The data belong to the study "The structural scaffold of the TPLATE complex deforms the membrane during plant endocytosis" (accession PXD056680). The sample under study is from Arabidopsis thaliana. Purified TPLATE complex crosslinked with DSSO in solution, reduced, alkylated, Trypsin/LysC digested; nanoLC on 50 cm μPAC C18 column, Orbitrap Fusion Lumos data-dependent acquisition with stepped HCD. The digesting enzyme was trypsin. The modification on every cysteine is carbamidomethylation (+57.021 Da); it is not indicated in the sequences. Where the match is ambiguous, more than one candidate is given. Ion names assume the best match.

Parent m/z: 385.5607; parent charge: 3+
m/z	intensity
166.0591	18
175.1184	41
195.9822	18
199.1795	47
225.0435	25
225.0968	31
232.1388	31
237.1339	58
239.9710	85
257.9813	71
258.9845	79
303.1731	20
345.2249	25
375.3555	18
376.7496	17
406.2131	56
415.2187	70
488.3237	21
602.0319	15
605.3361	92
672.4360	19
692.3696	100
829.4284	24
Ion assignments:
y6	692.3696
y5	605.3361
y7^2	415.2187
int(VH)	237.1339
y7-H2O^2	406.2131
a2	199.1795
y1	175.1184
y2	232.1388
int(HS)	225.0968
y3	345.2249
y7	829.4284
y5^2	303.1731
Assignment: LLVHSPYIGR (very high, 99%)
PTMs: none; Formula: C54H87N15O13; Calculated mass: 1153.6608 Da; Precursor error: -0.4 ppm; Bond coverage: 6 of 9; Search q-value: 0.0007